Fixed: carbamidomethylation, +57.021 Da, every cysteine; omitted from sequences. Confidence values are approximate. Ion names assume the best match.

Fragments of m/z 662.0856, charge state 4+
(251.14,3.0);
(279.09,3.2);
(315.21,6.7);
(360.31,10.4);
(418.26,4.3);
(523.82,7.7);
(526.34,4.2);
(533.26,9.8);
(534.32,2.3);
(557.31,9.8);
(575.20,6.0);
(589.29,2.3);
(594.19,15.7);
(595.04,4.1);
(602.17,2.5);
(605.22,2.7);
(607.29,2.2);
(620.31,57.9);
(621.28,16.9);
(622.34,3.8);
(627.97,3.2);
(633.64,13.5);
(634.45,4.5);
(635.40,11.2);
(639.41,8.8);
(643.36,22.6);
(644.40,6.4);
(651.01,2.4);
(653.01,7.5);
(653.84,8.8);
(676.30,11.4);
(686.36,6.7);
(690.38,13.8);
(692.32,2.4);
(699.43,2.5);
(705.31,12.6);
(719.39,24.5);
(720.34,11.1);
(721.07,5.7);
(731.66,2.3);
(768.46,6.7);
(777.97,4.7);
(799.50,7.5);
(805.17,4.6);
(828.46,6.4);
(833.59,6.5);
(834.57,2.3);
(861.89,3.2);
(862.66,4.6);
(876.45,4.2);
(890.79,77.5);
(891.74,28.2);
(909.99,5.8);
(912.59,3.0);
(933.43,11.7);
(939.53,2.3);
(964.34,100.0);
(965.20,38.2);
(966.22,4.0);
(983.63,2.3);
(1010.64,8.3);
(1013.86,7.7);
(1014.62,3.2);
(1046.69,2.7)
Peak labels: y3 +QDR (418.26); y4 +D (533.26); y5 +S (620.31); y6 +V (719.39); y6^2 (360.31); b14^2 (805.17); b15^2 +G (833.59); b17^2 +GG (890.79); b17^3 (594.19); b18^2 +F (964.34); b18^3 (643.36); b19^3 +V (676.30); b20^3 +S (705.31); b6-NH3 (635.40); y4 M+1 (534.32); y5 M+1 (621.28); y6 M+1 (720.34)
Proposed peptides:
  LVVRPSPFVTHNNFGGGFVSDQDR, probability 90%
Chemical formula: C118H177N35O35; Precursor error: -0.5 ppm; Share of listed intensity explained: 57%; Order taken from the database: L1-F14, Q22-R24

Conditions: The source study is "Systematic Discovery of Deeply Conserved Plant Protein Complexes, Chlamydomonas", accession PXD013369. The sample derives from Chlamydomonas reinhardtii. The protease here was trypsin. MS2 resolution: low (0.5 m/z tolerance).